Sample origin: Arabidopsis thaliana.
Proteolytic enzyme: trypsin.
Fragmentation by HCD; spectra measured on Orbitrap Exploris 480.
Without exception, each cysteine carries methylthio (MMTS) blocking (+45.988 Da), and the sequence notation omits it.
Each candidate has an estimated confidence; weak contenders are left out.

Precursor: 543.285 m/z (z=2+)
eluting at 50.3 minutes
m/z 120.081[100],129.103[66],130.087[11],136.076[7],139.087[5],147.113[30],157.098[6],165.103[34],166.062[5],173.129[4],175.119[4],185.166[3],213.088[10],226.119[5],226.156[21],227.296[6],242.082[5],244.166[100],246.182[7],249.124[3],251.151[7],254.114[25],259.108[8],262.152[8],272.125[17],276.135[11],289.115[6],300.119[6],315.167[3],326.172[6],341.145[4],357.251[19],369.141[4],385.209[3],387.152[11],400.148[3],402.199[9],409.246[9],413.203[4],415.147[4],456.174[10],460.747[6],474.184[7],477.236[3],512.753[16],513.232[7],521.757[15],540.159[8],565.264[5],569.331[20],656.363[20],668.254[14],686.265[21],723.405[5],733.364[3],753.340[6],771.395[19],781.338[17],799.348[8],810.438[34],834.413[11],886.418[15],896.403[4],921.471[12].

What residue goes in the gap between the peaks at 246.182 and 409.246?
Here the gap is 163.064, a match for tyrosine (Y) with its residue mass of 163.063.

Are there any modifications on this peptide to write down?
No, nothing to report.

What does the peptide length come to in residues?
Peptide length = 9 residues.

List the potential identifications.
FQSSNLYVK, probability 0.99

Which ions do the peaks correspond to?
147.113 [y1]; 246.182 [y2]; 409.246 [y3]; 723.405 [y6]; 810.438 [y7]; 276.135 [b2]; 129.103 [y1-H2O]; 130.087 [y1-NH3]; 921.471 [y8-NH3]; 460.747 [y8-H2O²⁺]; 259.108 [b2-NH3]; 289.115 [SSN internal]; 315.167 [SNL internal]; 402.199 [SSNL internal]; 120.081 [Imm-F]; 136.076 [Imm-Y]

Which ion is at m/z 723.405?
m/z 723.405 is due to y6, that is, the last 6 residues (SNLYVK), charge 1+.